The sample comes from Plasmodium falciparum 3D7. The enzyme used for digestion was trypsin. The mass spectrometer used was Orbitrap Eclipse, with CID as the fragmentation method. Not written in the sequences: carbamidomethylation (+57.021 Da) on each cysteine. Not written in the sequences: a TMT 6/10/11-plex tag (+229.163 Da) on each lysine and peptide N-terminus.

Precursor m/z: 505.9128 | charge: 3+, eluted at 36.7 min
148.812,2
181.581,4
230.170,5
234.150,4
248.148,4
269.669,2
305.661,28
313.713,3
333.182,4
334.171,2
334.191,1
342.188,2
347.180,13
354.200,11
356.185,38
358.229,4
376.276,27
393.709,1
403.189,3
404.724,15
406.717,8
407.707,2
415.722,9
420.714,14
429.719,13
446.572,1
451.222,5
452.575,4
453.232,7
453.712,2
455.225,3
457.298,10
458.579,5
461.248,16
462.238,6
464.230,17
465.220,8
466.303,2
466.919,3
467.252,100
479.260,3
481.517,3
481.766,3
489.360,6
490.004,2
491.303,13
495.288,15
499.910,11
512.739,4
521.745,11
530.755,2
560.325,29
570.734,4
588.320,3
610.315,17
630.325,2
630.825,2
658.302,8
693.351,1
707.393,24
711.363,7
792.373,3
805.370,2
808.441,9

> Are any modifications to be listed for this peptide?
Yes. Modification list: phosphorylation on S6.

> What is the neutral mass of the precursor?
1514.717 Da, from (m/z − 1.00728) × 3.

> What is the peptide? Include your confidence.
1. QHDTFS[Phospho]DK (0.99)

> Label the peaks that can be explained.
376.276	y1
491.303	y2
658.302	y3
805.370	y4
403.189	y4^2
453.712	y5^2
358.229	b1
495.288	b2
248.148	b2^2
610.315	b3
305.661	b3^2
711.363	b4
356.185	b4^2
429.719	b5^2
570.734	b7^2
560.325	y3-98
707.393	y4-98
354.200	y4-98^2
808.441	y5-98
404.724	y5-98^2
462.238	y6-98^2
693.351	b4-18
347.180	b4-18^2
420.714	b5-18^2
464.230	b6-98^2
521.745	b7-98^2
499.910	precursor-18^3
230.170	whole tag